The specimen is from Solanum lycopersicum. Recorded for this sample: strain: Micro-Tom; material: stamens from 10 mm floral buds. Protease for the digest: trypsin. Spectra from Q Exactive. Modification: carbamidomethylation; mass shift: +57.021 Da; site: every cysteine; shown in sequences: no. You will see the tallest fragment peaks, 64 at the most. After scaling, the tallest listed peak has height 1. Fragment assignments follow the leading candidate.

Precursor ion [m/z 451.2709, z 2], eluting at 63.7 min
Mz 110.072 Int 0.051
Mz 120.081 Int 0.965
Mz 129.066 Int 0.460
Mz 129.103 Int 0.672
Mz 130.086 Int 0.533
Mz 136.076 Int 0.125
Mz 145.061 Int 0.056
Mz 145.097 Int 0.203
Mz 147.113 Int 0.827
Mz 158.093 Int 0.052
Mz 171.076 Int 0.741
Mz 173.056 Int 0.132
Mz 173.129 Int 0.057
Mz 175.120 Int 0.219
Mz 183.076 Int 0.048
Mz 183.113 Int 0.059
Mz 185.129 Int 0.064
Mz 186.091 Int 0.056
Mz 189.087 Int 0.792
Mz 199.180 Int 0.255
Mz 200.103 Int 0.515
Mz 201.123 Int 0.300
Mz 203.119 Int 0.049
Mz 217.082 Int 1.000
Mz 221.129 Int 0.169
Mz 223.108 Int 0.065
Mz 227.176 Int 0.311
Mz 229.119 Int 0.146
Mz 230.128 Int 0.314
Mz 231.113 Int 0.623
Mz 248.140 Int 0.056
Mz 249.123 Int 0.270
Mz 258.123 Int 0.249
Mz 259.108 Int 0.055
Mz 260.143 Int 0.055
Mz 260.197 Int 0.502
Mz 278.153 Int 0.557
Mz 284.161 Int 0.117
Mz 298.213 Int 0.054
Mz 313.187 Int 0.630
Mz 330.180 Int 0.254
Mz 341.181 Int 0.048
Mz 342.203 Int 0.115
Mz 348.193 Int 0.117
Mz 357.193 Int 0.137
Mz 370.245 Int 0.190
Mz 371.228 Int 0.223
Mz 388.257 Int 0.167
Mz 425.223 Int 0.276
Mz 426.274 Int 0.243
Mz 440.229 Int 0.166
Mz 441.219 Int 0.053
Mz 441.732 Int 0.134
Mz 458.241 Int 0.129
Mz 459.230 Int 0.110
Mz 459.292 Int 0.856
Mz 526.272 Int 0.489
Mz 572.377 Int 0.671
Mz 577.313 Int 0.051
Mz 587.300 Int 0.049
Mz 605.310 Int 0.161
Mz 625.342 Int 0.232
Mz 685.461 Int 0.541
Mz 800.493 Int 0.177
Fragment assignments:
129.103  y1-18
130.086  y1-17
147.113  y1
189.087  a2
217.082  b2
260.197  y2
298.213  int(LLA)
313.187  int(LAQ)
342.203  int(DLL)
370.245  y3-18
371.228  y3-17
388.257  y3
426.274  int(LLAQ)
459.292  y4
572.377  y5
685.461  y6
800.493  y7
Best hit: TDLLAQLK
ID confidence: 0.99
Molecular formula: C40H72N10O13 | Monoisotopic mass: 900.5280 Da | Precursor error: -0.9 ppm | Explained intensity: 46% | Cleavages seen: 7 of 7 | Protein's organism: Solanum lycopersicum | Measured neutral mass: 900.527 Da | Residues the ladder does not order: none